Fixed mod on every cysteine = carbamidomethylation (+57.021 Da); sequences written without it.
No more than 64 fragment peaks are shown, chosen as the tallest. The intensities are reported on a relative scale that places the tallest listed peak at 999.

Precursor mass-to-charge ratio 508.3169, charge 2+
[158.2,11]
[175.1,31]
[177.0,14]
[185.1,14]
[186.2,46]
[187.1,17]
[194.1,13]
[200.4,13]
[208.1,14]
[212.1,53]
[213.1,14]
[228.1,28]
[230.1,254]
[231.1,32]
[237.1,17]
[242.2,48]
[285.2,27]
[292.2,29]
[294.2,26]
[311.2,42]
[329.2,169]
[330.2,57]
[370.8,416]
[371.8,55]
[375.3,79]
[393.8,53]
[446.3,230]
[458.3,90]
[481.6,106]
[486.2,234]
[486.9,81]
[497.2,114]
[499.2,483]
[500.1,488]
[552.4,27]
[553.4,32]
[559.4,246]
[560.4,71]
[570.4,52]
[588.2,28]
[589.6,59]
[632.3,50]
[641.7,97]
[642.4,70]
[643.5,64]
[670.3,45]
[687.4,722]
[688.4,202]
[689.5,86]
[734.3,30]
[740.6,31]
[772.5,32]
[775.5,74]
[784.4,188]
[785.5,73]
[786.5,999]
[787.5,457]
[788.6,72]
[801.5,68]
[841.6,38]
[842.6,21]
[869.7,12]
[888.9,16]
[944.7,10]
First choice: TKVQIATVR [50%]; or TKVQLATVR [50%]
The sequence fits with Ile and with Leu.
Assignments for the first candidate: y1 175.1, b2-H2O 212.1, b2 230.1, b3-H2O 311.2, b3 329.2, y3 375.3, y7^2+ 393.8, y4 446.3, y8^2+ 458.3, parent-H2O^2+ 499.2, b5-H2O 552.4, b5-NH3 553.4, y5 559.4, y5 13C 560.4, b5 570.4, y6-NH3 670.3, y6 687.4, y6 13C 688.4, y7 786.5, y7 13C 787.5, b8 841.6, b8 13C 842.6

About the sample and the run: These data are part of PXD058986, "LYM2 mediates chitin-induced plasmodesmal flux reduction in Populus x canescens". The specimen is from Populus tremula x Populus alba. Sample details: strain: INRA 717-1B4; material: leaf; extract: chitin bead affinity pull-down, SDS-PAGE gel slice in-gel tryptic digest. Protease: trypsin. These spectra were measured on LTQ Orbitrap Velos. Fragments were measured at unit resolution, so match them within 0.5 m/z.